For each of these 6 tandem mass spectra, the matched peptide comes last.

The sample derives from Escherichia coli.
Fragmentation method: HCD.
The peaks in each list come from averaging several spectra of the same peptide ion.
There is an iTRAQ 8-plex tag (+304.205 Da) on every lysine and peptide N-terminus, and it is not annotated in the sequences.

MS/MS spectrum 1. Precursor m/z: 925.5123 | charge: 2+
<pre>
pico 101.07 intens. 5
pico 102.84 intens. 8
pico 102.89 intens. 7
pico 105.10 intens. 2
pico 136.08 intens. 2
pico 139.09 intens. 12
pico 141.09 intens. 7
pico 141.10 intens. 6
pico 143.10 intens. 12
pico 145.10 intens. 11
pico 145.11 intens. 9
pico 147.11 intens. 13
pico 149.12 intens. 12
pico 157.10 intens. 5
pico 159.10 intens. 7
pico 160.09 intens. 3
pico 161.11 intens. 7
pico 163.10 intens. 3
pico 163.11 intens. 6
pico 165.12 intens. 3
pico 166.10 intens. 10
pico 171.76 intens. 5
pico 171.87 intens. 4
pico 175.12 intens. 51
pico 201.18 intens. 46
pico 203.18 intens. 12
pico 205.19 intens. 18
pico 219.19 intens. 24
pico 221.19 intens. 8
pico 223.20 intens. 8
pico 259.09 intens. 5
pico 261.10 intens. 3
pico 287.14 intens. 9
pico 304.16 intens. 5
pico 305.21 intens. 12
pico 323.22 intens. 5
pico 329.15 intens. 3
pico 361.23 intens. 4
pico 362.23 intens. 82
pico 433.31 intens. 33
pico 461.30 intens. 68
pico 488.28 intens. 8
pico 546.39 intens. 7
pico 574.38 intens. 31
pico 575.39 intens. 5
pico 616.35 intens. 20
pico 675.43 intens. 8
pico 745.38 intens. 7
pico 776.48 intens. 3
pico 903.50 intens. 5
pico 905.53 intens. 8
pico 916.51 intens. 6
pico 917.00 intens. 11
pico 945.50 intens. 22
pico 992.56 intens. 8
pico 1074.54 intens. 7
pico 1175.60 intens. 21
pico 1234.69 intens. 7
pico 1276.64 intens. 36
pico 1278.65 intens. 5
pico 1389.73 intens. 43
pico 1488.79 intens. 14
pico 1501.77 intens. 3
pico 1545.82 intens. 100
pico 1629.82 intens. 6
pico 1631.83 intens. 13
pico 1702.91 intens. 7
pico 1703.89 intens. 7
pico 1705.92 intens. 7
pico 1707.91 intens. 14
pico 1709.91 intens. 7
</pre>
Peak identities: 175.12 y1, 304.16 y2, 488.28 y4, 616.35 y5, 745.38 y6, 945.50 y8, 1074.54 y9, 1175.60 y10, 1276.64 y11, 1389.73 y12, 1488.79 y13, 362.23 b1, 461.30 b2, 574.38 b3, 675.43 b4, 776.48 b5, 905.53 b6, 992.56 b7, 1234.69 b9, 287.14 y2-17, 433.31 a2, 546.39 a3, 916.51 p-18(2+), 917.00 p-17(2+), 329.15 internal EQA, 101.07 imm(Q), 305.21 intact tag, 575.39 b3 M+1
Best candidate: GVLTTESIEQAIER (prob. 99%)
Theoretical neutral mass: 1849.0100 Da
From protein: 6,7-dimethyl-8-ribityllumazine synthase (ribE, P61714)

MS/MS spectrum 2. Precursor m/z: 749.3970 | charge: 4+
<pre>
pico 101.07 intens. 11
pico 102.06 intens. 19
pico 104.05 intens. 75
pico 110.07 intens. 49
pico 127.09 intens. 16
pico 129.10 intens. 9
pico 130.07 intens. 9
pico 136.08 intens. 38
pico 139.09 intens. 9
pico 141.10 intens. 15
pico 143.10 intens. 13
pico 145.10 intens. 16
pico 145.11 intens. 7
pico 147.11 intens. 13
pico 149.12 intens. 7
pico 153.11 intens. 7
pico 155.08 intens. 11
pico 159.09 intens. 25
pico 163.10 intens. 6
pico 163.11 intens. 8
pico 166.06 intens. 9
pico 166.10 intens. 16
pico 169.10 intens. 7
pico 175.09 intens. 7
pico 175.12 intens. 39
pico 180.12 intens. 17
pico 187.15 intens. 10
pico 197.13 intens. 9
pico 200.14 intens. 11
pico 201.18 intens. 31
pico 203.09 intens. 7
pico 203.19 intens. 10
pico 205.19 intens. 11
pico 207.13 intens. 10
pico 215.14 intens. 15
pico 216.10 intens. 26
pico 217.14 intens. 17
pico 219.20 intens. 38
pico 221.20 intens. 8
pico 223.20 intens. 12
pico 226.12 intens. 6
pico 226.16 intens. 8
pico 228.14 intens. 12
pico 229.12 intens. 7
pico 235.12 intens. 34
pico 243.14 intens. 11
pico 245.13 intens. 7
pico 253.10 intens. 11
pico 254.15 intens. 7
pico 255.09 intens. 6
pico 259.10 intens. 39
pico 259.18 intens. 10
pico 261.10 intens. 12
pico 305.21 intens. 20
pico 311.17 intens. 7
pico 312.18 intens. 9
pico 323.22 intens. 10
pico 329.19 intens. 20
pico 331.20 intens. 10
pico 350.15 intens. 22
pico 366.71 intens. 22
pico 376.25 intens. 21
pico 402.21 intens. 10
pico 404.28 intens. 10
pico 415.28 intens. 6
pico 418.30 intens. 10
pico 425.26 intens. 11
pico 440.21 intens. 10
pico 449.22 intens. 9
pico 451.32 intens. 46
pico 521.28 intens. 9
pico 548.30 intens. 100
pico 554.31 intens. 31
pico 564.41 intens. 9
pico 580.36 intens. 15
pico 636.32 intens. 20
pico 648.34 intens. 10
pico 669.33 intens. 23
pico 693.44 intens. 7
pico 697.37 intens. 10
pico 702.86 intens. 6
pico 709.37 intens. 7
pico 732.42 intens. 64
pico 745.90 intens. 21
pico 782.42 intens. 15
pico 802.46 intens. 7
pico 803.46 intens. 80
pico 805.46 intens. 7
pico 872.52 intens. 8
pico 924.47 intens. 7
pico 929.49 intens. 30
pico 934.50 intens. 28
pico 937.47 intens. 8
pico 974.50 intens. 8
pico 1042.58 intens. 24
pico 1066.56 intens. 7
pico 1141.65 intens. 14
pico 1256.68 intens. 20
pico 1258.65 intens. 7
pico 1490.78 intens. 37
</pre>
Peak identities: 175.12 y1, 312.18 y2, 425.26 y3, 554.31 y4, 669.33 y5, 782.42 y6, 929.49 y7, 1042.58 y8, 1141.65 y9, 1256.68 y10, 697.37 y11(2+), 1490.78 y12, 745.90 y12(2+), 974.50 y16(2+), 376.25 b1, 548.30 b3, 732.42 b5, 803.46 b6, 934.50 b7, 175.09 internal AM-28, 187.15 internal LT-28, 197.13 internal LT-18, 200.14 internal NL-28, 203.09 internal AM, 207.13 internal PH-28, 215.14 internal LT, 216.10 internal TN, 217.14 internal ML-28, 228.14 internal NL, 229.12 internal DL, 235.12 internal PH, 243.14 internal LE, 245.13 internal ML, 253.10 internal HD, 311.17 internal LTN-18, 329.19 internal LTN, 350.15 internal PHD, 449.22 internal PHDV, 709.37 internal PHDVLF, 102.06 imm(E), 104.05 imm(M), 110.07 imm(H), 305.21 intact tag
Best candidate: AGDLAAMLTNLEPHDVLFIDEIHR (prob. 99%)
Theoretical neutral mass: 2993.5587 Da
From protein: Holliday junction branch migration complex subunit RuvB (ruvB, P0A812)

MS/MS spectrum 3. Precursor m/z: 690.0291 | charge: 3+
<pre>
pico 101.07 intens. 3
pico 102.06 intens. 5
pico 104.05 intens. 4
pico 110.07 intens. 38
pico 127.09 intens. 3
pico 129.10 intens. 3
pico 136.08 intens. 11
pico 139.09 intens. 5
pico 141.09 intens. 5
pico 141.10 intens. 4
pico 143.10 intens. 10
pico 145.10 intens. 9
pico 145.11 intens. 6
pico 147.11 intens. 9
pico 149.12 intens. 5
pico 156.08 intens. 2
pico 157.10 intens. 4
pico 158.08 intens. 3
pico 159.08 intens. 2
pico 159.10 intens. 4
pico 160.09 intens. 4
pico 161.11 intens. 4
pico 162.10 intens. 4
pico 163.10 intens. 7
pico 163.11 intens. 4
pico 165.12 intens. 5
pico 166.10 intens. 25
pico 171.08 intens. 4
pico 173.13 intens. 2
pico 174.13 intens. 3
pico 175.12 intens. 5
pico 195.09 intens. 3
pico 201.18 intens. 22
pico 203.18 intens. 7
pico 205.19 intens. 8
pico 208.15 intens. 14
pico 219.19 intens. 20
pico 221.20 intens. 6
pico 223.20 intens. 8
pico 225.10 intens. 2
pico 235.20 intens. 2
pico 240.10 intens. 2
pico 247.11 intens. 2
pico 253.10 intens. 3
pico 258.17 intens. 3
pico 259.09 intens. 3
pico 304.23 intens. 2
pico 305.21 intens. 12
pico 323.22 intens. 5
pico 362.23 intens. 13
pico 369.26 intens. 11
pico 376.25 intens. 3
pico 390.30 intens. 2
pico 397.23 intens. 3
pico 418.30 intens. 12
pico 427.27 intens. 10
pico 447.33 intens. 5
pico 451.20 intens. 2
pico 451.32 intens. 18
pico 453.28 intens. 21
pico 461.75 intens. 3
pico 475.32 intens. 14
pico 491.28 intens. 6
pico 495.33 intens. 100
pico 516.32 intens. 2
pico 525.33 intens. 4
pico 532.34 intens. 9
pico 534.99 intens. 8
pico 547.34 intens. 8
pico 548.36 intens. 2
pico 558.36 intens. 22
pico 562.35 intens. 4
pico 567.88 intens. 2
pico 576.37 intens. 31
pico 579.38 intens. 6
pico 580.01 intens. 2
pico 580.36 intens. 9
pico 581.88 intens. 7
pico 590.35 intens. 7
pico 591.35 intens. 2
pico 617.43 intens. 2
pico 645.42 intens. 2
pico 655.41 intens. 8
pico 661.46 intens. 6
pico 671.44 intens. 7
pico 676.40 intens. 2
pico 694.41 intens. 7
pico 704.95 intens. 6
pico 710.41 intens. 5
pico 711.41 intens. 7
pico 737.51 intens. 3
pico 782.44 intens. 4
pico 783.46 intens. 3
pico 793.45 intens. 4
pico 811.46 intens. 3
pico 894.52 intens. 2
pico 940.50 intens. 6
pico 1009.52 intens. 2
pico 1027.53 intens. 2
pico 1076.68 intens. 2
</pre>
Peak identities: 451.32 y1, 580.36 y2, 711.41 y3, 782.44 y4, 418.30 b1, 547.34 b2, 710.41 b3, 811.46 b4, 940.50 b5, 1027.53 b6, 562.35 y2-18, 461.75 y6-18(2+), 793.45 b4-18, 1009.52 b6-18, 390.30 a1, 783.46 a4, 102.06 imm(E), 104.05 imm(M), 136.08 imm(Y), 305.21 intact tag
Best candidate: IEYTESTSAAMEK (prob. 90%)
Theoretical neutral mass: 2067.0655 Da
From protein: Bifunctional chorismate mutase/prephenate dehydratase (pheA, P0A9J8)

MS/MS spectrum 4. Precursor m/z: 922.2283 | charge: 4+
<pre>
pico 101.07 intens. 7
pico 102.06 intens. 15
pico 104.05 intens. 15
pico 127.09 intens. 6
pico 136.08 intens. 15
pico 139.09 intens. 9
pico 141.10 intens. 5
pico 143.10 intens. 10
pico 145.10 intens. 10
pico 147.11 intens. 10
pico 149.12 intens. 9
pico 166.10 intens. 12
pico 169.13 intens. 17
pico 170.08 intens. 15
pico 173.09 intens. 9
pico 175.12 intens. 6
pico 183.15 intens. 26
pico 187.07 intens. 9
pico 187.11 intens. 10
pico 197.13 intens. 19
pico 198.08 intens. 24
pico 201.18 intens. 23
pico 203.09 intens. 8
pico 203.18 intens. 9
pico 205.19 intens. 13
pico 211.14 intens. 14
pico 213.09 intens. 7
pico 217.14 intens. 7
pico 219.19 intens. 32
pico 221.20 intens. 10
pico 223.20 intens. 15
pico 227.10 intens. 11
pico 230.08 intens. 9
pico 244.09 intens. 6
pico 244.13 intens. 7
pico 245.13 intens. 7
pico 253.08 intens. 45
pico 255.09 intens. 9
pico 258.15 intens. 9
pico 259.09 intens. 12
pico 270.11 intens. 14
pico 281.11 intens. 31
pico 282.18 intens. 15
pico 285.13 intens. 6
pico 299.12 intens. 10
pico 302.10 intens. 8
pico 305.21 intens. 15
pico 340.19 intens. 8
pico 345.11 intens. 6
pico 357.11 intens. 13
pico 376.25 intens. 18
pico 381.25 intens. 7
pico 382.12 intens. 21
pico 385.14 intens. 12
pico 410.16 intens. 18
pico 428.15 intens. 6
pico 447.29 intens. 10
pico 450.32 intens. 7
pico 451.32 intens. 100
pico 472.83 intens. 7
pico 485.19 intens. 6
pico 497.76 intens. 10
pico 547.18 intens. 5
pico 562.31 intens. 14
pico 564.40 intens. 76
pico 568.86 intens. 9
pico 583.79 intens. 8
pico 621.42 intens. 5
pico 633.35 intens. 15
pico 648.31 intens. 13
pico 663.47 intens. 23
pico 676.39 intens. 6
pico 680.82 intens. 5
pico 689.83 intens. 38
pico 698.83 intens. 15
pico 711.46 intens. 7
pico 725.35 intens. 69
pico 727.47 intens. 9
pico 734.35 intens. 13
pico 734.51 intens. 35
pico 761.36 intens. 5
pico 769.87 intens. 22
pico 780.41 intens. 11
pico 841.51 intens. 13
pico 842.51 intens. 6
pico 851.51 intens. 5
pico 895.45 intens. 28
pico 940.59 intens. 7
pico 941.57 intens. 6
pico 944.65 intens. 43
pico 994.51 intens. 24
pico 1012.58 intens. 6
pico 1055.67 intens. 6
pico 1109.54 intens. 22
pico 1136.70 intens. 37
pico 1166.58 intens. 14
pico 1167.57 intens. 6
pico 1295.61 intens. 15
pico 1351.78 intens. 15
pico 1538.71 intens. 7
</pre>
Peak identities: 451.32 y1, 564.40 y2, 663.47 y3, 734.51 y4, 944.65 y6, 472.83 y6(2+), 376.25 b1, 447.29 b2, 562.31 b3, 633.35 b4, 780.41 b5, 895.45 b6, 994.51 b7, 1109.54 b8, 1295.61 b10, 1538.71 b13, 1055.67 y7-17, 244.13 internal TAA, 258.15 internal SVA, 282.18 internal PIA, 302.10 internal DGE, 345.11 internal NDD, 381.25 internal PIAV, 101.07 imm(Q), 102.06 imm(E), 104.05 imm(M), 305.21 intact tag
Best candidate: AAN(+0.98)AFDVDGETAAMLVSVAMNDDQPIAVLK (prob. 99%)
Theoretical neutral mass: 3684.8840 Da
From protein: Multiphosphoryl transfer protein (fruB, P69811)

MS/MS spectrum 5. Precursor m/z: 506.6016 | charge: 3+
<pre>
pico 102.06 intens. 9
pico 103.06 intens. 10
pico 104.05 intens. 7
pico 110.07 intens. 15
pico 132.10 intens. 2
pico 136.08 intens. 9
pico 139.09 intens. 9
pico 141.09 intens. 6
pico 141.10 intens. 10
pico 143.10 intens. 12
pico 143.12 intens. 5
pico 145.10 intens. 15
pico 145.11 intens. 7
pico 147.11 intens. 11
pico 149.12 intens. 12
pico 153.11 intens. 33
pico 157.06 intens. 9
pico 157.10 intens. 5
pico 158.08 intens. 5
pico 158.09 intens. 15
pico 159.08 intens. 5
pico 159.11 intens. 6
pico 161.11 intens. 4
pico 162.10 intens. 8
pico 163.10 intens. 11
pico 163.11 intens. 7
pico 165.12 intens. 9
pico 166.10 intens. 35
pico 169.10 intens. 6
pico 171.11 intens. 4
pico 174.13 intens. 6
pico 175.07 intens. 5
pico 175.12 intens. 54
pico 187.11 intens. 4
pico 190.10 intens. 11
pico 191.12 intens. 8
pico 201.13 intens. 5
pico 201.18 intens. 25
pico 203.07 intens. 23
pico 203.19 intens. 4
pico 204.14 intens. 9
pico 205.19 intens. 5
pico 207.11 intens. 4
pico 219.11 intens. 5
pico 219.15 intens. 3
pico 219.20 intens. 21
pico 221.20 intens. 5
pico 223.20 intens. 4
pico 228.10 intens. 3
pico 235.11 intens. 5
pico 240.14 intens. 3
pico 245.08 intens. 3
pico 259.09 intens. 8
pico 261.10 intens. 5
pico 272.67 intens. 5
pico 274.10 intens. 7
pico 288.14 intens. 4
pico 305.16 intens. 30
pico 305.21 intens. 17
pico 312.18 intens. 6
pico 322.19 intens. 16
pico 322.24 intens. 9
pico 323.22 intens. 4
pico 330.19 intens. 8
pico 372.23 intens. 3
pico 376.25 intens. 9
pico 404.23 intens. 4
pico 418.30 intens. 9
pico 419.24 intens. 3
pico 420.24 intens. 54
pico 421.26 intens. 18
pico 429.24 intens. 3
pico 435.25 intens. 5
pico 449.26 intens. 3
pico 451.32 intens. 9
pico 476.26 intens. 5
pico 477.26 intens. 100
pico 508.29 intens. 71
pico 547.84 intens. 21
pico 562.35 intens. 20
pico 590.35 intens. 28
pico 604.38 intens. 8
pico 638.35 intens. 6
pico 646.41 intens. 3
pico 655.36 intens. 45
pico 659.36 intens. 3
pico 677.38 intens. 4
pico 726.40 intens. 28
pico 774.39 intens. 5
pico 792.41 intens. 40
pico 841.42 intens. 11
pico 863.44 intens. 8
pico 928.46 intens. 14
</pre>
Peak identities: 175.12 y1, 322.19 y2, 421.26 y3, 508.29 y4, 655.36 y5, 726.40 y6, 841.42 y7, 928.46 y8, 420.24 b1, 477.26 b2, 590.35 b3, 677.38 b4, 792.41 b5, 863.44 b6, 158.09 y1-17, 305.16 y2-17, 404.23 y3-17, 659.36 b4-18, 774.39 b5-18, 449.26 a2, 562.35 a3, 143.12 internal GL-28, 159.11 internal SV-28, 169.10 internal SV-18, 171.11 internal GL, 175.07 internal SD-28, 187.11 internal SV, 191.12 internal AF-28, 201.13 internal LS, 203.07 internal SD, 207.11 internal FS-28, 219.11 internal AF, 235.11 internal FS, 274.10 internal SDA, 305.21 intact tag
Best candidate: DGLSDAFSVFR (prob. 99%)
Theoretical neutral mass: 1516.7829 Da
From protein: Succinate dehydrogenase iron-sulfur subunit (sdhB, P07014)

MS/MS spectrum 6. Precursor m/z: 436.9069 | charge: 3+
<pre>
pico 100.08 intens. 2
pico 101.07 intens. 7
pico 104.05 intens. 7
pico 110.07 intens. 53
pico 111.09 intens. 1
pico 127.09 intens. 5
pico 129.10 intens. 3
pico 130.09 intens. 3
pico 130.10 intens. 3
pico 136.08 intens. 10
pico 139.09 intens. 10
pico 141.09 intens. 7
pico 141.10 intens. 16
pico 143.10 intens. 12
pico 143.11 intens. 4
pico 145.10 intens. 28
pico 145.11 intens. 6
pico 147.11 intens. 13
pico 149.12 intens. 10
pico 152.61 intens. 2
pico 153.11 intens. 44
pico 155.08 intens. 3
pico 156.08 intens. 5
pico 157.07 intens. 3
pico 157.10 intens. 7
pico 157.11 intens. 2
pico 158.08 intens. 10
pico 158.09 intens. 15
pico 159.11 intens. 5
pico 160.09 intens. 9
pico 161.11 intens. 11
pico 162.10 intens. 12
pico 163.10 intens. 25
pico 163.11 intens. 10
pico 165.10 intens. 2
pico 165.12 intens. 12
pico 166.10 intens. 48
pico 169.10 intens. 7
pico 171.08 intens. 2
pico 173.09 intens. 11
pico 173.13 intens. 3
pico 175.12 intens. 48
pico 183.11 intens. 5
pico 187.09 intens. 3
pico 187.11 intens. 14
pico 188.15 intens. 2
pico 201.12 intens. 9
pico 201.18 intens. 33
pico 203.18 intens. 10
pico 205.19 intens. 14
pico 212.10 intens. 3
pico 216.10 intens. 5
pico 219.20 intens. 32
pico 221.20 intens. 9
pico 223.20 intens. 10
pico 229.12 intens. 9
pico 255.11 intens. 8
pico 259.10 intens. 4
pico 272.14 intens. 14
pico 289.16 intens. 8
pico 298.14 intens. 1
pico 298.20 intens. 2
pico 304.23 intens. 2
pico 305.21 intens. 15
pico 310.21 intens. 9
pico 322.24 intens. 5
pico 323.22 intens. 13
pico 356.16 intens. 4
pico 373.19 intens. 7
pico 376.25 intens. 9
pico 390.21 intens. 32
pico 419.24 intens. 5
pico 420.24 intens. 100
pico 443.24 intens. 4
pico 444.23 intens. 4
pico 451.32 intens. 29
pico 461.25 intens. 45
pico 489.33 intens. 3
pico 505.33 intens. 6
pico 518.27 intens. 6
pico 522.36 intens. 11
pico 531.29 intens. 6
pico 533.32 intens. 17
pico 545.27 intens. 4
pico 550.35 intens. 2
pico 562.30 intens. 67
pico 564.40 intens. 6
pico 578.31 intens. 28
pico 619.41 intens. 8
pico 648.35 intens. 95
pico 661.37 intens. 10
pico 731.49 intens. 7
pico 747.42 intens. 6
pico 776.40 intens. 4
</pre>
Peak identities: 175.12 y1, 289.16 y2, 390.21 y3, 461.25 y4, 562.30 y5, 661.37 y6, 776.40 y7, 420.24 b1, 533.32 b2, 648.35 b3, 747.42 b4, 157.11 y1-18, 158.09 y1-17, 272.14 y2-17, 373.19 y3-17, 443.24 y4-18, 444.23 y4-17, 545.27 y5-17, 505.33 a2, 305.21 intact tag
Best candidate: DLDVTATNR (prob. 99%)
Theoretical neutral mass: 1307.6988 Da
From protein: Carbonic anhydrase 2 (can, P61517)